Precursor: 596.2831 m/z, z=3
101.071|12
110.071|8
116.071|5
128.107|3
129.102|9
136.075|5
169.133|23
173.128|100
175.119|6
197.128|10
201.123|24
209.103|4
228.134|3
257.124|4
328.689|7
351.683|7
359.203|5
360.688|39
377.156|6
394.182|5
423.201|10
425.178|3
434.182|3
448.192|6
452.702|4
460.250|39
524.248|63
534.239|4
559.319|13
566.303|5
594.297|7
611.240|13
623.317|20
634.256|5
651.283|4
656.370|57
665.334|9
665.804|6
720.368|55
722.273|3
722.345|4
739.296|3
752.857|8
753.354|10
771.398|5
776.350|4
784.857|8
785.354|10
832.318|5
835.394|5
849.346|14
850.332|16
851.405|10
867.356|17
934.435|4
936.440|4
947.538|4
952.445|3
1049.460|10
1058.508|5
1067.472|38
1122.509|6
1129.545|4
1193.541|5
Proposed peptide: TVQQHAGETDPVTTM[Oxidation]R
Probability correct: 99%
Modifications: oxidation on M15 | Molecular formula: C72H119N23O28S | Error: -2.3 ppm | Matched intensity: 81% | Protein: Hydroxyacylglutathione hydrolase, mitochondrial (HAGH, Q16775) | Precursor neutral mass: 1785.827 Da | Order taken from the database: T1-V2, G7-E8, T14-M15
Ions assigned:
101.071|12 immonium Q
110.071|8 immonium H
116.071|5 n/a
128.107|3 n/a
129.102|9 n/a
136.075|5 n/a
169.133|23 internal-PV-CO
173.128|100 a2
175.119|6 y1
197.128|10 internal-PV
201.123|24 b2
209.103|4 internal-HA
228.134|3 internal-VQ
257.124|4 internal-QQ
328.689|7 y6-CH4SO(2+)
351.683|7 y6-H2O(2+)
359.203|5 y3-CH4SO
360.688|39 y6(2+)
377.156|6 n/a
394.182|5 internal-QQH
423.201|10 y3
425.178|3 n/a
434.182|3 n/a
448.192|6 n/a
452.702|4 n/a
460.250|39 y4-CH4SO
524.248|63 y4
534.239|4 b10(2+)
559.319|13 y5-CH4SO
566.303|5 a5
594.297|7 b5
611.240|13 n/a
623.317|20 y5
634.256|5 n/a
651.283|4 n/a
656.370|57 y6-CH4SO
665.334|9 b6
665.804|6 y12(2+)
720.368|55 y6
722.273|3 n/a
722.345|4 n/a
739.296|3 n/a
752.857|8 n/a
753.354|10 n/a
771.398|5 y7-CH4SO
776.350|4 n/a
784.857|8 y14-H2O(2+)
785.354|10 y14-NH3(2+)
832.318|5 n/a
835.394|5 y7
849.346|14 n/a
850.332|16 n/a
851.405|10 b8
867.356|17 n/a
934.435|4 b9-H2O
936.440|4 y8
947.538|4 n/a
952.445|3 b9
1049.460|10 b10-H2O
1058.508|5 y10-CH4SO
1067.472|38 b10
1122.509|6 y10
1129.545|4 y11-CH4SO
1193.541|5 y11

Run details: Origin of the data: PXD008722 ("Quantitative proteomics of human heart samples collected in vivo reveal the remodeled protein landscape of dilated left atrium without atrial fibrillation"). Material from Homo sapiens was analysed. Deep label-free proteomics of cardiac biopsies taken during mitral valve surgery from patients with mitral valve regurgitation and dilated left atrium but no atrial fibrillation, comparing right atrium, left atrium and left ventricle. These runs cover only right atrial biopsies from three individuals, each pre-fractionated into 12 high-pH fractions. Sample details: material: right atrium biopsy; clinical group: mitral valve regurgitation; fraction: 11. Cleaved with trypsin. The instrument was Q Exactive, and the fragmentation method was HCD.